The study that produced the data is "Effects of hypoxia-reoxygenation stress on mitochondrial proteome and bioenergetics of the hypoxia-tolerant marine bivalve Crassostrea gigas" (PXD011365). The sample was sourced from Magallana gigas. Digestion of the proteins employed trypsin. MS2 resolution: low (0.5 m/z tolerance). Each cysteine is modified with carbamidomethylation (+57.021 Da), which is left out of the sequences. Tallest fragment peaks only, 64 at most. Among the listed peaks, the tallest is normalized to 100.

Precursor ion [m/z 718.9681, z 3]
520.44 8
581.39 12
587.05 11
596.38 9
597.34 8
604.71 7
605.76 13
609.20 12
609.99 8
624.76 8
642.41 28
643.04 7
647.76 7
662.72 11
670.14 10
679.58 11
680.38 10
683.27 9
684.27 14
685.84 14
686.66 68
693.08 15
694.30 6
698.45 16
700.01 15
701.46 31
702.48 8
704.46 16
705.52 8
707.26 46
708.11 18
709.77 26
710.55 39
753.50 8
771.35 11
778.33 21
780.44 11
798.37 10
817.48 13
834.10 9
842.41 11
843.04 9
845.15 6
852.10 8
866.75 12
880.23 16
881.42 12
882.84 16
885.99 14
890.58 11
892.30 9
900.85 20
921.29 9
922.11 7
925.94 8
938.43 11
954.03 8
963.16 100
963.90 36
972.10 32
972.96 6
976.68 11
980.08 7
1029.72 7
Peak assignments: 520.44 is y9++; 596.38 is b5; 605.76 is y11++; 609.20 is b11++; 679.58 is y12++; 778.33 is y7; 780.44 is y14++ or b7-H2O; 798.37 is b7; 890.58 is y16++; 925.94 is b16++; 938.43 is y8; 972.10 is y17++; 976.68 is b17++
First choice: LVYGYDSFGNTCDEDNTGK
Probability: 90%
PTMs: only the fixed ones | Mass error: -1.1 ppm | Share of listed intensity explained: 17% | Cleavages seen: 10 of 18 | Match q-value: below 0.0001 | Residues the ladder does not order: L1-V2, G4-Y5, D6-S7, G9-N10, D13-N16, G18-K19